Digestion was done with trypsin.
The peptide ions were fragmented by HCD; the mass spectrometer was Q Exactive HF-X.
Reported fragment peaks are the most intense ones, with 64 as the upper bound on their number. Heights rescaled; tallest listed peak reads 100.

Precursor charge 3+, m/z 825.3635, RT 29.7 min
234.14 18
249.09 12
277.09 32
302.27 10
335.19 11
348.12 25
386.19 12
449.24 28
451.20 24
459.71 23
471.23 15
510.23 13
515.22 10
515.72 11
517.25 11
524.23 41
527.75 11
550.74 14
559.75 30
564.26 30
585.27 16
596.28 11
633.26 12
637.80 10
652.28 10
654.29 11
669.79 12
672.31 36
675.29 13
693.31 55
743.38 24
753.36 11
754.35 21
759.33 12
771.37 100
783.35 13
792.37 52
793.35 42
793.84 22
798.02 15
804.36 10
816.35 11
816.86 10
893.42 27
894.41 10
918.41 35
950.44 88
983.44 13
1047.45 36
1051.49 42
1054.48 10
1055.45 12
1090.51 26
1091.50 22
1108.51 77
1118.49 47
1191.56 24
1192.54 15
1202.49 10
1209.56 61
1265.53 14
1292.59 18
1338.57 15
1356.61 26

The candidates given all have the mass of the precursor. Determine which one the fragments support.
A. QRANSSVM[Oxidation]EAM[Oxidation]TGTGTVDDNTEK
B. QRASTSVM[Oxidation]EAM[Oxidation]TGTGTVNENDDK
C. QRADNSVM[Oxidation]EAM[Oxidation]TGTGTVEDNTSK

Choice C, QRADNSVM[Oxidation]EAM[Oxidation]TGTGTVEDNTSK.

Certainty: near certain, 98%
Labelled peaks:
* 234.14 = y2
* 249.09 = internal M[Oxidation]T
* 277.09 = internal M[Oxidation]E
* 335.19 = y3
* 348.12 = internal M[Oxidation]EA
* 386.19 = b7^2
* 449.24 = y4
* 451.20 = b8-NH3^2
* 459.71 = b8^2
* 471.23 = b4
* 515.22 = b9-H2O^2
* 515.72 = b9-NH3^2
* 517.25 = y10-H2O^2
* 524.23 = b9^2
* 550.74 = b10-H2O^2
* 559.75 = b10^2
* 564.26 = y5
* 585.27 = b5
* 596.28 = y12-H2O^2
* 633.26 = b11^2
* 654.29 = b6-H2O
* 669.79 = y13-H2O^2
* 672.31 = b6
* 675.29 = y6-H2O
* 693.31 = y6
* 743.38 = a7
* 754.35 = b7-NH3
* 771.37 = b7
* 792.37 = y7
* 893.42 = y8
* 918.41 = b8
* 950.44 = y9
* 1047.45 = b9
* 1051.49 = y10
* 1090.51 = y11-H2O
* 1108.51 = y11
* 1118.49 = b10
* 1191.56 = y12-H2O
* 1192.54 = y12-NH3
* 1209.56 = y12
* 1265.53 = b11
* 1292.59 = y13-CH4SO